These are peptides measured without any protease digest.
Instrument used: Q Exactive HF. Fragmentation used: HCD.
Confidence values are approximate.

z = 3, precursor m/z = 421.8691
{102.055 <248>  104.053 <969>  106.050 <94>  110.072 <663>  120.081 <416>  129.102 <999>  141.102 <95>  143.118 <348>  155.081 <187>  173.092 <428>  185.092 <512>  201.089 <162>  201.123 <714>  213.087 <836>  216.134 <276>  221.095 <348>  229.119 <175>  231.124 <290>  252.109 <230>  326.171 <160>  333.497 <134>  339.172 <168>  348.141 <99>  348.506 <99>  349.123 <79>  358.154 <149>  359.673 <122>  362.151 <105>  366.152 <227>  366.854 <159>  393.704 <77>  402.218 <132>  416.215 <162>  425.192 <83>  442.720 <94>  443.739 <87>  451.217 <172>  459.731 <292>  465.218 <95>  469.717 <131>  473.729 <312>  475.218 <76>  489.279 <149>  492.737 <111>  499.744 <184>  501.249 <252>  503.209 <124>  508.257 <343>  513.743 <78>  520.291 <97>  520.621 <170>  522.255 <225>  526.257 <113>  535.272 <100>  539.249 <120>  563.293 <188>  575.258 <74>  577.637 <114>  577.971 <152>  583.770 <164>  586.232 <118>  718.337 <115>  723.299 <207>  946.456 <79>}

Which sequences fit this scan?
PDLSKHNNHMA
Estimated confidence: very high, 99%
Runners-up: -

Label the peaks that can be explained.
- 104.05: imm(M)
- 110.07: imm(H)
- 185.09: a2
- 213.09: b2
- 221.10: y2
- 326.17: b3
- 358.15: y3
- 362.15: y6²⁺
- 366.15: int(HNN)
- 469.72: y8²⁺
- 503.21: int(HNNH)
- 513.74: b9-NH3²⁺
- 522.26: b9²⁺
- 526.26: y9²⁺
- 575.26: y10-NH3²⁺
- 583.77: y10²⁺
- 723.30: y6